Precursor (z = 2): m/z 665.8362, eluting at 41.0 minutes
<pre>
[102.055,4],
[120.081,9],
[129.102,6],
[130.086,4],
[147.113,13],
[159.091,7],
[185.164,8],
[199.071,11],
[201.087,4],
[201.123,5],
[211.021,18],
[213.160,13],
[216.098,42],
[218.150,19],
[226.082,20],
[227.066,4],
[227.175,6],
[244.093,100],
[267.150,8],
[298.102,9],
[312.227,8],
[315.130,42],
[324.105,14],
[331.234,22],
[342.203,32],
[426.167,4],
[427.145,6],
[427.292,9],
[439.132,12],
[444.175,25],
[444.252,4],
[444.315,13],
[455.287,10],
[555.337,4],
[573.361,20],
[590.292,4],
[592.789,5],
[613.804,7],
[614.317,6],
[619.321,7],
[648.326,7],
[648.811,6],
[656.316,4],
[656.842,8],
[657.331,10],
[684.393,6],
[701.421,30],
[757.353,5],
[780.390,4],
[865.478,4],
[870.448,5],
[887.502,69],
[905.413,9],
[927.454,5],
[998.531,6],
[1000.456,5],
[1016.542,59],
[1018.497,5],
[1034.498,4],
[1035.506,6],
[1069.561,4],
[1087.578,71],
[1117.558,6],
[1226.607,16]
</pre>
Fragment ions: 102.055 imm. E, 129.102 y1-H2O, 130.086 y1-NH3, 147.113 y1, 159.091 imm. W, 201.087 EA internal, 201.123 y2-NH3, 216.098 a2, 218.150 y2, 226.082 b2-H2O, 227.066 b2-NH3, 227.175 IL internal, 244.093 b2, 298.102 b3-NH3, 315.130 b3, 331.234 y3, 426.167 b4-H2O, 427.145 b4-NH3, 427.292 y4-NH3, 444.175 b4, 444.252 y7++, 444.315 y4, 573.361 y5, 684.393 y6-NH3, 701.421 y6, 887.502 y7, 998.531 y8-H2O, 1016.542 y8, 1069.561 y9-H2O, 1087.578 y9
Match: NEAEWQEILAK, 0.99
Formula: C59H91N15O20; Error: +1.0 ppm; Precursor neutral mass: 1329.658 Da; Stretches of unproven order: N1-E2

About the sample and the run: Sample conditions: run type: standard. Fragment ions were generated by HCD. Material: synthetic peptides.